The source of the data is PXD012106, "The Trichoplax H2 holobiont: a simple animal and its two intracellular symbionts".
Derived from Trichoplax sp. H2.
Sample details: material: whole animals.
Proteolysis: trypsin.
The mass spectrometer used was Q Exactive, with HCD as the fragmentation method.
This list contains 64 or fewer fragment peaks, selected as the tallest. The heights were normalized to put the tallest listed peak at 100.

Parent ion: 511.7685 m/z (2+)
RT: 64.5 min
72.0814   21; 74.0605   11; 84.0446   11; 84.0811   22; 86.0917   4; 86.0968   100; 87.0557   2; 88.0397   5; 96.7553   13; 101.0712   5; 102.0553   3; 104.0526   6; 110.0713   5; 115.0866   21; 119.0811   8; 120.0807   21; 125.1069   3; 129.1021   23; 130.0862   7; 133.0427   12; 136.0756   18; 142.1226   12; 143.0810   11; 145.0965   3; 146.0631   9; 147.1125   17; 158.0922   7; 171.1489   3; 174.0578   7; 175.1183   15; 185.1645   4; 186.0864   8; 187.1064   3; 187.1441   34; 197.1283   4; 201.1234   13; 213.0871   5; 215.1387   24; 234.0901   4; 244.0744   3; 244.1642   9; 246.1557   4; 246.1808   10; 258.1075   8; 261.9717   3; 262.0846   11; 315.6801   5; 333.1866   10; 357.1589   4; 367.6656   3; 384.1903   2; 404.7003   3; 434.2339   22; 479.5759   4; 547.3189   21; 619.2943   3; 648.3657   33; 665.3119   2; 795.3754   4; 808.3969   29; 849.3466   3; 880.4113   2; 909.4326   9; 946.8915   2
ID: ITC(+57.02)TITGTR, near certain, 99%
Elemental formula: C41H75N13O15S
Monoisotopic mass: 1021.5226 Da
Share of listed intensity explained: 50%
Bonds covered: 7 of 8
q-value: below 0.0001
Stretches of unproven order: G7-T8
Ions assigned: 175.1183 y1, 333.1866 y3, 434.2339 y4, 547.3189 y5, 648.3657 y6, 808.3969 y7, 404.7003 y7^2, 909.4326 y8, 215.1387 b2, 158.0922 y1-17, 315.6801 y6-18^2, 197.1283 b2-18, 357.1589 b3-18, 187.1441 a2, 234.0901 int TC(+57.02)-28, 244.0744 int TC(+57.02)-18, 262.0846 int TC(+57.02), 74.0605 T immonium, 86.0968 L/I immonium, 133.0427 C(cam) immonium